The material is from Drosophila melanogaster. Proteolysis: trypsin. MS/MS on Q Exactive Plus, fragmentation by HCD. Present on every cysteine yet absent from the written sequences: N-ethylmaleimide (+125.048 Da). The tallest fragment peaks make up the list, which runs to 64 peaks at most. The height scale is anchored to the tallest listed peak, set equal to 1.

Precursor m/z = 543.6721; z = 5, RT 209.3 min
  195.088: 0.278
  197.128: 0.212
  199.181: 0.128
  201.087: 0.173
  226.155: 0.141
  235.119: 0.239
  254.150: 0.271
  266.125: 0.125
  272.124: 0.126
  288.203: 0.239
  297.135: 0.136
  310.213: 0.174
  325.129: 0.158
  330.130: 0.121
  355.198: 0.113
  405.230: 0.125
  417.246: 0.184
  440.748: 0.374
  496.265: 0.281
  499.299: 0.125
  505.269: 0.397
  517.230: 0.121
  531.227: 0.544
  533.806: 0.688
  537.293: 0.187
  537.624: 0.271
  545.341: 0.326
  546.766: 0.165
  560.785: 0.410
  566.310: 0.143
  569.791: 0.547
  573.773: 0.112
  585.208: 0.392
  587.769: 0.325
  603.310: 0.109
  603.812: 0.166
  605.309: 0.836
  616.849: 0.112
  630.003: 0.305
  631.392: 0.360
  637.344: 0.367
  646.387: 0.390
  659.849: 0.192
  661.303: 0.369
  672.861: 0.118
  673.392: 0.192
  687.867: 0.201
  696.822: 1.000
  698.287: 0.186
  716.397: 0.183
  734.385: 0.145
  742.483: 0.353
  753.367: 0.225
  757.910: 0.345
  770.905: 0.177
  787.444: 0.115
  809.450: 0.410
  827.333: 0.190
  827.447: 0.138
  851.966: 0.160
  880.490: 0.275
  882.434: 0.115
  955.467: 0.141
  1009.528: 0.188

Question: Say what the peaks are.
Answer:
417.246: y3 +LER
545.341: y4 +K
646.387: y5 +T
809.450: y6 +Y
405.230: y6++
880.490: y7 +A
440.748: y7++
1009.528: y8 +E
505.269: y8++
569.791: y9++ +E
605.309: y10++ +A
770.905: y13++ +FAL
827.447: y14++ +I
630.003: y16+++ +PH
195.088: b2 +GH
266.125: b3 +A
585.208: b6 +M[Oxidation]GD
698.287: b7 +L
827.333: b8 +E
531.227: b10++ +PH
587.769: b11++ +I
661.303: b12++ +F
696.822: b13++ +A
753.367: b14++ +L
496.265: y8-H2O++
560.785: y9-H2O++
201.087: internal AE
235.119: internal PH
330.130: internal AEE
566.310: internal PHIFA

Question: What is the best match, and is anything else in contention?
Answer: GHAM[Oxidation]GDLEPHIFALAEEAYTKLER - 99%

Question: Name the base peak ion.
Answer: The ion observed at m/z 696.822 is b13++. It represents the first 13 residues (GHAMGDLEPHIFA), charge 2+.

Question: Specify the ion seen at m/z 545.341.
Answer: m/z: 545.341 | Ion: y4 | Description: the last 4 residues (KLER), charge 1+

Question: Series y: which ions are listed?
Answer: y3, y4, y5, y6, y7, y8, y9, y10, y13, y14 and y16.

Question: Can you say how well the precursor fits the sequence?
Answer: Against the calculated m/z of 543.6707, the error is +2.6 ppm.